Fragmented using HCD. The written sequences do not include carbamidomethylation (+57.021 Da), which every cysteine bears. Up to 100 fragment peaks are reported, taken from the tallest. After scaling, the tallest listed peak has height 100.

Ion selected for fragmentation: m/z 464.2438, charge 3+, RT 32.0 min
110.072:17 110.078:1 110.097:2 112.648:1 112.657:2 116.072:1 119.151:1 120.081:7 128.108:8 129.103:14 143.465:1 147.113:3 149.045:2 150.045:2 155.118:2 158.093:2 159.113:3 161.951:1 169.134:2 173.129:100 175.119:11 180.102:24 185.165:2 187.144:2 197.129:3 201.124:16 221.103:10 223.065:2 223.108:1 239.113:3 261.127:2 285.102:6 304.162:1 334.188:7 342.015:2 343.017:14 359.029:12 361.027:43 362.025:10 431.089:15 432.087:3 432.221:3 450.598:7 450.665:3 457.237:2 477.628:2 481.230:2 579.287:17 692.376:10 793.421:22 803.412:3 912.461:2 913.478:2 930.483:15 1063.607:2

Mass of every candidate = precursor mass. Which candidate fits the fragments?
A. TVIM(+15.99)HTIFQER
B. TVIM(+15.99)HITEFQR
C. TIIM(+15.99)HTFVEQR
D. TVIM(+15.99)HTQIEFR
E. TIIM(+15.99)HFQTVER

Option: A; peptide: TVIM(+15.99)HTIFQER. Per candidate, the matched b and y ions number 8 for A, 5 for B, 2 for C, 5 for D and 2 for E.

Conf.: near certain, 99%
What each peak is: y1 (175.119), y2 (304.162), y3 (432.221), y4 (579.287), y5 (692.376), y6 (793.421), y7 (930.483), b2 (201.124), y1-NH3 (158.093), a2 (173.129), HT-H2O internal (221.103), HT internal (239.113), IM(+15.99) internal (261.127), M(+15.99)H internal (285.102), imm H (110.072), imm F (120.081)